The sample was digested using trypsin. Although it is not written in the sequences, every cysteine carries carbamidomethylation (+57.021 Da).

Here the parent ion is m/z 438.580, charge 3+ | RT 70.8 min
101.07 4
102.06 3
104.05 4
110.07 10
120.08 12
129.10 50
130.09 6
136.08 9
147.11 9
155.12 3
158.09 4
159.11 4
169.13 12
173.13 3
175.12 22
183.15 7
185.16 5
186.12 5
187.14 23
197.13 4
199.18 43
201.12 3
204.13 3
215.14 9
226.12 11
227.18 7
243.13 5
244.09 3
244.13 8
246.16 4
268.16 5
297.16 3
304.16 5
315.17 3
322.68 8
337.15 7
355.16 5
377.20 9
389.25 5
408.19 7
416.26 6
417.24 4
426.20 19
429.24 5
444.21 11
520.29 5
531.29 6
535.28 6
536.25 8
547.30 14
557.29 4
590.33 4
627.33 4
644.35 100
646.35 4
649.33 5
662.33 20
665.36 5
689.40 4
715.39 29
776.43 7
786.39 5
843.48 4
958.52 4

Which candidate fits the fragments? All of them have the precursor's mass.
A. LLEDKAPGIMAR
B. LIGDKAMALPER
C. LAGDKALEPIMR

A, that is, LLEDKAPGIMAR.

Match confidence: 0.99
Peak identities:
ion	m/z
Imm-E	102.06
Imm-M	104.05
y1-NH3	158.09
y1	175.12
a2	199.18
int LE-CO	215.14
int APG	226.12
b2	227.18
int LE	243.13
int DK	244.13
y2	246.16
int PGI	268.16
int DKA	315.17
y6(2+)	322.68
y3	377.20
int EDKA	444.21
y10-H2O(2+)	535.28
y5	547.30
y6-NH3	627.33
y6	644.35
y7	715.39
y8	843.48
y9	958.52